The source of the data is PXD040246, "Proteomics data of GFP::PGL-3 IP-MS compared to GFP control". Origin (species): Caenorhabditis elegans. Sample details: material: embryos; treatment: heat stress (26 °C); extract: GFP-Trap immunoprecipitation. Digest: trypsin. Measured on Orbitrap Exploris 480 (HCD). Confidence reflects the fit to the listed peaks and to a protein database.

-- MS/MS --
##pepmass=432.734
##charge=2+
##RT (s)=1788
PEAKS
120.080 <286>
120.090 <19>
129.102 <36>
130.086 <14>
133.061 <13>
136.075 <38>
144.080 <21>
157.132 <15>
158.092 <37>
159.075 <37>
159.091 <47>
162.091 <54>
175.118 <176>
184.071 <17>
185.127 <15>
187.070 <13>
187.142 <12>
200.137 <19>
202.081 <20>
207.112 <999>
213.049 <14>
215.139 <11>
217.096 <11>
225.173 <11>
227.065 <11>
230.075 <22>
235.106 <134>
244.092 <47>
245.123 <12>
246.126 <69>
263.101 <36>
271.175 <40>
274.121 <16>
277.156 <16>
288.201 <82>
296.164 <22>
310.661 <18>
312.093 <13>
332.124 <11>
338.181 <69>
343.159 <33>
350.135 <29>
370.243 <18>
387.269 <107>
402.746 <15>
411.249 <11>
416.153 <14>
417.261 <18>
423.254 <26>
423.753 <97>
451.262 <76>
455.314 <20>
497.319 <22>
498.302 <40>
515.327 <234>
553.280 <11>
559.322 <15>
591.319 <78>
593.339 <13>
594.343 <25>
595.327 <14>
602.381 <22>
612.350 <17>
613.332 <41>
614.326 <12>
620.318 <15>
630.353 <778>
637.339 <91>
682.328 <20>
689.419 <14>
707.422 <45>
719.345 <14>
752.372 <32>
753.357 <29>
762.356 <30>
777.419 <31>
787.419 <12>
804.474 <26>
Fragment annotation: 175.12 -> y1, 288.20 -> y2, 387.27 -> y3, 515.33 -> y4, 630.35 -> y5, 777.42 -> y6, 235.11 -> b2, 350.14 -> b3, 158.09 -> y1-NH3, 271.18 -> y2-NH3, 370.24 -> y3-NH3, 497.32 -> y4-H2O, 498.30 -> y4-NH3, 613.33 -> y5-NH3, 217.10 -> b2-H2O, 332.12 -> b3-H2O, 207.11 -> a2, 244.09 -> int(DQ), 263.10 -> int(FD), 343.16 -> int(DQV), 120.08 -> imm F
Possible peptides:
1. SFDQVLR, probability 0.99
PTMs: none
Molecular formula: C38H61N11O12
Theoretical neutral mass: 863.4501 Da
Backbone bonds with an ion: 6 of 6
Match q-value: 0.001
Species: Caenorhabditis elegans
Measured neutral mass: 863.453 Da